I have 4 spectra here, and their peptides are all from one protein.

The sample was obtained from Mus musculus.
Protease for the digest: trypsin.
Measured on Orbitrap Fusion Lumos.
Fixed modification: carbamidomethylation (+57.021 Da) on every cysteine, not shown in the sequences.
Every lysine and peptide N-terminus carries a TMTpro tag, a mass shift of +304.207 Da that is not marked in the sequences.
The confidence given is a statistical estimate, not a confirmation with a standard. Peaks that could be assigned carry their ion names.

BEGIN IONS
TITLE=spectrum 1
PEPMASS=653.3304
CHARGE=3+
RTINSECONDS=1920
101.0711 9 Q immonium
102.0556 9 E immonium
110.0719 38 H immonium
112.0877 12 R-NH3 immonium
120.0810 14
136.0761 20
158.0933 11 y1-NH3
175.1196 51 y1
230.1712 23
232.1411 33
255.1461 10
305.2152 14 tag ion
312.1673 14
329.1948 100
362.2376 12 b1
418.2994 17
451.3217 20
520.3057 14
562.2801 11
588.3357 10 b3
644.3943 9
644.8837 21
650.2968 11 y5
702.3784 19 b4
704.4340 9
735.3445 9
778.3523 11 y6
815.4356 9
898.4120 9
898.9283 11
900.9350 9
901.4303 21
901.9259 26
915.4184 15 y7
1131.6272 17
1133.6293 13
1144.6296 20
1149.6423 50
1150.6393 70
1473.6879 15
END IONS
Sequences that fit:
#1 GPENLLDHQMNTER | 99%

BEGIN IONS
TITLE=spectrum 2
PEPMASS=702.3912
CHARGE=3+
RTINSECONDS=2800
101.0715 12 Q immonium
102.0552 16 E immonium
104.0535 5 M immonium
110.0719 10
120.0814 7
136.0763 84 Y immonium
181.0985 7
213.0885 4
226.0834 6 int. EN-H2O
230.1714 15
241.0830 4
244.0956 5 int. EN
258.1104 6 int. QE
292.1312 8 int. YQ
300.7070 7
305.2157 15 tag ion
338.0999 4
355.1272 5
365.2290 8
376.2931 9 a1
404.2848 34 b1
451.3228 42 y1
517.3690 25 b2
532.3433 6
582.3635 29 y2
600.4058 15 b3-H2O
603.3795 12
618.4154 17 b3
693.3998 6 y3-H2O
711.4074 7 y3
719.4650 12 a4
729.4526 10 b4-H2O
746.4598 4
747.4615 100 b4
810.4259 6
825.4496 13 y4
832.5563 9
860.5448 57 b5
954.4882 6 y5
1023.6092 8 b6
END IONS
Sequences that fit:
#1 VITELYQENEMK | 99%

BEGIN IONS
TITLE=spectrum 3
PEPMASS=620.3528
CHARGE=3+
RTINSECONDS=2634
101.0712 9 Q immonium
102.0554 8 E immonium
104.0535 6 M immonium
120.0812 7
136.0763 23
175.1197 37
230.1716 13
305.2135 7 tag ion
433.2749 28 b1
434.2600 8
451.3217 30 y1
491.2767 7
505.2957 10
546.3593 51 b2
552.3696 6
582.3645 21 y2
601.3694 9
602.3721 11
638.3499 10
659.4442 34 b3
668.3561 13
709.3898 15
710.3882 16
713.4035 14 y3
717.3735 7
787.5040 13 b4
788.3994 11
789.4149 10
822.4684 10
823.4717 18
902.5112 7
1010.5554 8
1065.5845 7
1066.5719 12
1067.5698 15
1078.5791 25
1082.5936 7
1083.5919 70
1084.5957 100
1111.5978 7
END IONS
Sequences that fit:
#1 QLLQETEMMK | 99%
Probable co-eluting peptide: GFEALIER, 2+, precursor 619.86. Ions: y1 175.1197, y5 601.3694, b3 638.3499, b4 709.3898, b5 822.4684

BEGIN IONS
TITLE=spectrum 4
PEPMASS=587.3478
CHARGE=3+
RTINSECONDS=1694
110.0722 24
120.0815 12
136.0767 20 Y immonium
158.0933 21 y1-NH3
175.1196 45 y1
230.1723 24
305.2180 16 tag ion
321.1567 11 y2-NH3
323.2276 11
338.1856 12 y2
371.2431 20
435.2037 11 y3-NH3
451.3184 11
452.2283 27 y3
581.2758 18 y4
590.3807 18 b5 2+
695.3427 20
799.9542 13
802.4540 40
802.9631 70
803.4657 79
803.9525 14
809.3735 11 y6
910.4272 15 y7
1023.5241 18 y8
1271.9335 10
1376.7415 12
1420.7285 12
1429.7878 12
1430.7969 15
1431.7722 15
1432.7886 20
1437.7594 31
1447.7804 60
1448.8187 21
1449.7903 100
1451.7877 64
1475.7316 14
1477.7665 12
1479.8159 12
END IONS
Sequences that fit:
#1 KLTVEENYR | 99%

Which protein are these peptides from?
Melanoma inhibitory activity protein 2 (Mia2, Q91ZV0).

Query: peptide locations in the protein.
QLLQETEMMK (821-830), VITELYQENEMK (979-990), KLTVEENYR (994-1002), GPENLLDHQMNTER (1156-1169).

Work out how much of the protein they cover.
The covered part amounts to 45 of 1396 residues (3%).